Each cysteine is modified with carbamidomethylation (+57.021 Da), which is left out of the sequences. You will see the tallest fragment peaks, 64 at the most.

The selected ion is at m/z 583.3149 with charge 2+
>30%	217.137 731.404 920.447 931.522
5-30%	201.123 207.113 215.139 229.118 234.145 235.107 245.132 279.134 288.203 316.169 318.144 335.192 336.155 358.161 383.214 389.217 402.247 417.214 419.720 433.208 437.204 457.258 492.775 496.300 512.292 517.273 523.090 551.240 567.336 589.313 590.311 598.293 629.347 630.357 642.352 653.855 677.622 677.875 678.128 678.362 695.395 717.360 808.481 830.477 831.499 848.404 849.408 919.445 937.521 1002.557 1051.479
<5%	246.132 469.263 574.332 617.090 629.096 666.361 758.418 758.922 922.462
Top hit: YATVTLDQVR (very high, 99%)
PTMs: none
Molecular formula: C51H84N14O17
Intensity explained: 38%
Species: Homo sapiens
Stretches of unproven order: Q8-R10
Ions assigned: {"a2": 207.113, "b2": 235.107, "b3-H2O": 318.144, "b3": 336.155, "y3": 402.247, "b4-H2O": 417.214, "y8-H2O++": 457.258, "y9-H2O++": 492.775, "y4": 517.273, "y5": 630.357, "y6": 731.404, "y7": 830.477, "y8": 931.522, "y9": 1002.557}

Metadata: Sample organism: Homo sapiens. Recorded for this sample: material: cell lysate tryptic digest; method: 1D RP UHPLC-MS/MS, 480 min gradient. Fragmentation = HCD.